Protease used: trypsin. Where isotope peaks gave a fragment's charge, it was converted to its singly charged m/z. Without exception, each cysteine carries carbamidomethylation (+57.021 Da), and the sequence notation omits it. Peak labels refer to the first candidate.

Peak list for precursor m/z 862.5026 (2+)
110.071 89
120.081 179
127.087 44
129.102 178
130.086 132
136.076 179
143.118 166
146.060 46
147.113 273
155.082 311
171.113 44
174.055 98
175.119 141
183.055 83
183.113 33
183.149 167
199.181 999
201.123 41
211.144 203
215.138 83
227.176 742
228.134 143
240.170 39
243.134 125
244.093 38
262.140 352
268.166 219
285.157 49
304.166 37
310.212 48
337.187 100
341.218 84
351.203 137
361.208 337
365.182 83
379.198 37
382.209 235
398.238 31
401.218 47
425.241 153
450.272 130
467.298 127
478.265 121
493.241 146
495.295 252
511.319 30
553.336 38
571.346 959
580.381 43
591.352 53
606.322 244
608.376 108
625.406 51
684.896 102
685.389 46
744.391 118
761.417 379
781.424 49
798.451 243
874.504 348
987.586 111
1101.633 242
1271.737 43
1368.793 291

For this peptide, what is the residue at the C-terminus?
It is lysine (K).

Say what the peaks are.
  127.087 int(PG-CO)
  129.102 y(1)-H2O+
  130.086 y(1)-NH3+
  143.118 int(GL-CO)
  147.113 y(1)+
  155.082 int(PG)
  171.113 int(GL)
  183.149 int(PI-CO)
  199.181 a(2)+
  211.144 int(PI)
  215.138 int(LE-CO)
  227.176 b(2)+
  228.134 int(LN)
  243.134 int(LE)
  262.140 y(2)+
  268.166 int(PGL)
  285.157 int(GLN)
  304.166 int(LW(kyn))
  310.212 int(PIV)
  341.218 int(LNL)
  361.208 y(3)+
  382.209 int(PGLN)
  398.238 int(GLNL)
  401.218 int(LW(kyn)P)
  425.241 int(PIVD)
  495.295 int(PGLNL)
  553.336 y(5)-H2O+
  571.346 y(5)+
  608.376 int(PGLNLL)
  684.896 y(12)++
  744.391 y(6)-NH3+
  761.417 y(6)+
  874.504 y(7)+
  987.586 y(8)+
  1101.633 y(9)+
  1271.737 y(11)+
  1368.793 y(12)+

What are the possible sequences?
ILEPGLNLLW(kyn)PIVDK, probable, 90%

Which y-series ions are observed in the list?
y1, y2, y3, y5, y6, y7, y8, y9, y11 and y12.

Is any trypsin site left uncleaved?
Missed sites: 0.

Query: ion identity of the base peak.
m/z 199.181 is identified as a(2)+, representing the first 2 residues (IL), charge 1+, minus CO.

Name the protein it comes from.
SFRICE_002195 (SFRICE_002195, A0A2H1VPH5, Spodoptera frugiperda), residues 72 to 86; it is shared, with other genes numbering 2.